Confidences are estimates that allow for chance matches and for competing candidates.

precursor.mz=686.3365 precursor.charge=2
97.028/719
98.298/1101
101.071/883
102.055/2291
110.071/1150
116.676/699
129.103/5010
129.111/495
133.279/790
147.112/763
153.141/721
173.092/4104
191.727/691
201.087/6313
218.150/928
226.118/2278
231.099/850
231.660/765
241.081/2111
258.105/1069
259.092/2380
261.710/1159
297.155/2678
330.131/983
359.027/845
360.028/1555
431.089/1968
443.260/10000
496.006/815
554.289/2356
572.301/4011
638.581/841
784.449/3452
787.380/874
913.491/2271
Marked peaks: 147.112 [y1], 218.150 [y2], 443.260 [y4], 572.301 [y5], 784.449 [y7], 913.491 [y8], 201.087 [b2], 330.131 [b3], 129.103 [y1-H2O], 554.289 [y5-H2O], 173.092 [a2], 226.118 [int(PQ)], 231.099 [int(EE-CO)], 241.081 [int(EE-H2O)], 259.092 [int(EE)], 297.155 [int(PQA)], 101.071 [immonium Q], 102.055 [immonium E]
Best match: AEEEEVIEPQAK 99%
PTMs: none
Matched intensity: 77%
Backbone bonds with an ion: 8 of 11
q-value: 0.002
Order taken from the database: A1-E2, V6-I7, P9-Q10

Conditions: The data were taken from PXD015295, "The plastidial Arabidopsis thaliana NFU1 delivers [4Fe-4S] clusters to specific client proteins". Derived from Arabidopsis thaliana. Protease for the digest: trypsin. The peptides were measured on Q Exactive. These are deconvoluted peaks, so an ion of higher charge, the precursor included, can appear at its 1+ m/z.